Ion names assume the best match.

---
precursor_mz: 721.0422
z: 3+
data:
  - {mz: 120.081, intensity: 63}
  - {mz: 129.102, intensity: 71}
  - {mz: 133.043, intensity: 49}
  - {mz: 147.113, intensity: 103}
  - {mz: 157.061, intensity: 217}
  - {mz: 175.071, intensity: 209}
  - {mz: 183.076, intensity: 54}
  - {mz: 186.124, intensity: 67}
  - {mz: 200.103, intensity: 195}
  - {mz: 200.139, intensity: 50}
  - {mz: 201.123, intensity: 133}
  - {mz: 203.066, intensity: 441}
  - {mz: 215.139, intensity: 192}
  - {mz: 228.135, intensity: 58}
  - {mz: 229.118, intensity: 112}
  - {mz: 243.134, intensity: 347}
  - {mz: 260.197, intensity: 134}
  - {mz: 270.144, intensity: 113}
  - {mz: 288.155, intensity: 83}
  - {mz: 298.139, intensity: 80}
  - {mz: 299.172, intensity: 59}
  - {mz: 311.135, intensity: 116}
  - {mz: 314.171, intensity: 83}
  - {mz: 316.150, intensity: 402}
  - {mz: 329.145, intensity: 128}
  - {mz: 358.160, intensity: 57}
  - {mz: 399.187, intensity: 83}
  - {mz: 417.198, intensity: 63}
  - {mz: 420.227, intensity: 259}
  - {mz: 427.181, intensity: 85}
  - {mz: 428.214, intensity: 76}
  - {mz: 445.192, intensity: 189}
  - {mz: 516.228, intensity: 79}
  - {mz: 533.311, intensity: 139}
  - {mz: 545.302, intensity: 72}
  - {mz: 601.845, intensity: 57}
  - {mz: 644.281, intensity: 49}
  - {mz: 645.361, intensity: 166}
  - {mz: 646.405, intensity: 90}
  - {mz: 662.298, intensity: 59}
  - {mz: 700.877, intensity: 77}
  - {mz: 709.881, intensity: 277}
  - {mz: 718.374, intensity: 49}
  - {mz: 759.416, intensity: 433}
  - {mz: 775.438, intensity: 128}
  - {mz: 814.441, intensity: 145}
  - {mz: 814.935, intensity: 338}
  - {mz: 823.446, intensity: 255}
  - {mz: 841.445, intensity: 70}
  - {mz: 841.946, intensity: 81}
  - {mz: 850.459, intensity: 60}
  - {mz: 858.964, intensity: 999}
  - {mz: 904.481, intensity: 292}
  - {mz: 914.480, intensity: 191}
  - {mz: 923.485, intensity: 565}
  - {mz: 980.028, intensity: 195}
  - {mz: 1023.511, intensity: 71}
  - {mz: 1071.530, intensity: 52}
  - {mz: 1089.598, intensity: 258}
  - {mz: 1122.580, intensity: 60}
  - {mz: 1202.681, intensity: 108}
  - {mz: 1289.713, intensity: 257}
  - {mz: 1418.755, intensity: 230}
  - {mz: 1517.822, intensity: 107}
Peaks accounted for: 147.113 y1 +K, 260.197 y2 +L, 420.227 y3 +C(cam), 533.311 y4 +L, 775.438 y6 +EL, 904.481 y7 +E, 1089.598 y8 +K(cam), 545.302 y8++, 1202.681 y9 +L, 601.845 y9++, 1289.713 y10 +S, 645.361 y10++, 1418.755 y11 +E, 709.881 y11++, 1517.822 y12 +V, 759.416 y12++, 823.446 y13++ +Q, 858.964 y14++ +A, 923.485 y15++ +E, 980.028 y16++ +L, 203.066 b2 +SD, 316.150 b3 +L, 445.192 b4 +E, 516.228 b5 +A, 129.102 y1-H2O, 700.877 y11-H2O++, 814.441 y13-H2O++, 814.935 y13-NH3++, 914.480 y15-H2O++, 298.139 b3-H2O, 427.181 b4-H2O, 175.071 a2, 288.155 a3, 417.198 a4, 200.103 internal-AQ, 200.139 internal-QV-CO, 201.123 internal-SL, 215.139 internal-LE-CO, 228.135 internal-QV, 229.118 internal-DL, 243.134 internal-LE, 299.172 internal-AQV, 311.135 internal-EAQ-H2O, 314.171 internal-LEA, 329.145 internal-EAQ, 358.160 internal-DLE, 428.214 internal-EAQV, 133.043 Imm-C(cam)
ID: SDLEAQVESLK(cam)EELLC(cam)LK
Certainty: 0.45
Lower-ranked matches: SDLEAQVESLK(cam)EELIC(cam)LK, probability 0.45
Measured neutral mass: 2160.105 Da

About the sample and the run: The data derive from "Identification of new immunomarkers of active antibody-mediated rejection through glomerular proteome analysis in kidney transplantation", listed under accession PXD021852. The sample was prepared from Homo sapiens. Cleaved with trypsin. Instrument used: Orbitrap Fusion Lumos.